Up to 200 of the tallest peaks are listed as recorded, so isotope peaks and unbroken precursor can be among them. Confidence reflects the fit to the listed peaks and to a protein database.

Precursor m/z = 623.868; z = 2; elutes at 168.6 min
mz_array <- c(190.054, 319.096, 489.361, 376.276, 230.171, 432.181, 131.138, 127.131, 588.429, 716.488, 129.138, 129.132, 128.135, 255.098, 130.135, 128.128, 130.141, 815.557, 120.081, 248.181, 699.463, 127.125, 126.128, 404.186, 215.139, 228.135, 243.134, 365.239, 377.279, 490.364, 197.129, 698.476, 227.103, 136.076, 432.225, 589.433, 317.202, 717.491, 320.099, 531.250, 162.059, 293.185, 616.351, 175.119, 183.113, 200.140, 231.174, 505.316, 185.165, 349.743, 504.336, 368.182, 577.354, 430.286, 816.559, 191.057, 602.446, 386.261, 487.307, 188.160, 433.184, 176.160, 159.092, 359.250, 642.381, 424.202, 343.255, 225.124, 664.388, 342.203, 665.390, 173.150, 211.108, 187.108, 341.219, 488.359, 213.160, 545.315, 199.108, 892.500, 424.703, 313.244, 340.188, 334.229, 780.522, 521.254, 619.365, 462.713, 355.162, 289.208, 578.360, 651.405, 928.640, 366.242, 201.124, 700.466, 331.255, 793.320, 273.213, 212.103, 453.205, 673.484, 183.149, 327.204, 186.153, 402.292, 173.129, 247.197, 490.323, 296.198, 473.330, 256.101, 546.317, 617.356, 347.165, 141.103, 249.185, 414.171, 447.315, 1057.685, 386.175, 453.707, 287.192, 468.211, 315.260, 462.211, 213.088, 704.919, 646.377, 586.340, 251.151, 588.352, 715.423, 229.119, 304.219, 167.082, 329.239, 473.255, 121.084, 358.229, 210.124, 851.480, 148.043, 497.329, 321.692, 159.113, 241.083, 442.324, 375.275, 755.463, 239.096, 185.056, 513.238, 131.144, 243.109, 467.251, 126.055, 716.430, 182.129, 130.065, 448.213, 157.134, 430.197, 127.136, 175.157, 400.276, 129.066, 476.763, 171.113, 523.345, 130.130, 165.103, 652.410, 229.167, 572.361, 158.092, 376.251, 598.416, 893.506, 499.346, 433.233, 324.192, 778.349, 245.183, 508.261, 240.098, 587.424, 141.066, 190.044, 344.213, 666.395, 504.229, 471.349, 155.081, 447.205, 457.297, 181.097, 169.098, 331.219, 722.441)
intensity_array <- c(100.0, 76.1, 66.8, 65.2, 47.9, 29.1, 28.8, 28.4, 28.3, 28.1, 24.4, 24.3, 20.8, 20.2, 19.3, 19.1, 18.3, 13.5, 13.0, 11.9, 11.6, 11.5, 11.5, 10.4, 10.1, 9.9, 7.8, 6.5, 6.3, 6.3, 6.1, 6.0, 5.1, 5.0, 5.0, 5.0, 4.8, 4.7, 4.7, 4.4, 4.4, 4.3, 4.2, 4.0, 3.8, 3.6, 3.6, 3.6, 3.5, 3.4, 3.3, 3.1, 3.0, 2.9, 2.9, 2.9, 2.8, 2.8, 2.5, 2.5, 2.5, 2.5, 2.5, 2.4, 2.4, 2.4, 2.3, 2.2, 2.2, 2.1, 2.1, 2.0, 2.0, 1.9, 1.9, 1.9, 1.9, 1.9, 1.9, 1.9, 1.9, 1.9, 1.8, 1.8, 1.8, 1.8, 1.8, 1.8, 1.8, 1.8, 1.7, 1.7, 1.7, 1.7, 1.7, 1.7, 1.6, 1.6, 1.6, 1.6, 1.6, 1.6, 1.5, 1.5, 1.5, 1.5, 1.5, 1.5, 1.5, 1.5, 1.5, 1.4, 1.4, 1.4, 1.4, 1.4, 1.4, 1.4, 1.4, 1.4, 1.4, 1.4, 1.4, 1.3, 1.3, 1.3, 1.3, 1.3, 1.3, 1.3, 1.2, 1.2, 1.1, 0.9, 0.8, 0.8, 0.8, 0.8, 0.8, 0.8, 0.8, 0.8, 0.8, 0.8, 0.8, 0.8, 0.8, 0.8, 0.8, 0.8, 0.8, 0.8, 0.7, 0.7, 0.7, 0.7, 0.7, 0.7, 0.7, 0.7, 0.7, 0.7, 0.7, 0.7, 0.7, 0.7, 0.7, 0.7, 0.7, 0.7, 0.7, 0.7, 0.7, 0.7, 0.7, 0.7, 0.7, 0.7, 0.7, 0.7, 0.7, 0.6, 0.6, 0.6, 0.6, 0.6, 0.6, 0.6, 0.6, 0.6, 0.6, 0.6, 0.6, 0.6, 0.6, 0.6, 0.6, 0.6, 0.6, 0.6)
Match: (+42.01)-M(+15.99)ELVQVLK(+229.16) (very high)
Mods: acetylation on the N-terminus, oxidation on M1 and a TMT 6/10/11-plex tag on K8 | Calculated monoisotopic mass: 1245.7206 Da | Matched intensity: 77% | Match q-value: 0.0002 | Protein match: NADH dehydrogenase [ubiquinone] 1 alpha subcomplex subunit 12 (NDUFA12, Q9UI09) | Neutral mass: 1245.721 Da | Order taken from the database: none
Fragment matches: 126.128 reporter, 127.125 reporter, 127.131 reporter, 127.136 reporter, 128.128 reporter, 128.135 reporter, 129.132 reporter, 129.138 reporter, 130.130 reporter, 130.135 reporter, 130.141 reporter, 131.138 reporter, 131.144 reporter, 162.059 a1, 185.165 int. LV-CO, 190.054 b1, 191.057 b1 M+1, 200.140 int. VQ-CO, 213.160 int. LV, 215.139 int. EL-CO, 225.124 int. EL-H2O, 228.135 int. VQ, 230.171 cleaved tag, 231.174 cleaved tag M+1, 243.134 int. EL, 255.098 b2-CH4SO, 256.101 b2-CH4SO M+1, 319.096 b2, 320.099 b2 M+1, 324.192 int. ELV-H2O, 327.204 int. VQV, 341.219 int. LVQ, 342.203 int. ELV, 359.250 y1-NH3, 368.182 b3-CH4SO, 376.276 y1, 377.279 y1 M+1, 404.186 a3, 414.171 b3-H2O, 432.181 b3, 433.184 b3 M+1, 467.251 b4-CH4SO, 471.349 y2-H2O, 489.361 y2, 490.364 y2 M+1, 513.238 b4-H2O, 531.250 b4, 588.429 y3, 589.433 y3 M+1, 698.476 y4-H2O, 699.463 y4-NH3, 700.466 y4-NH3 M+1, 716.488 y4, 717.491 y4 M+1, 815.557 y5, 816.559 y5 M+1, 928.640 y6, 1057.685 y7

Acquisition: The biological material was derived from Homo sapiens. Sample conditions: material: lung tissue; clinical group: never-smoker lung adenocarcinoma without EGFR or ALK alteration; extract: tryptic peptides, high-pH reversed-phase fraction, global proteome; fraction: 1. Protease used: trypsin. Note that the data were acquired on Q Exactive with HCD fragmentation.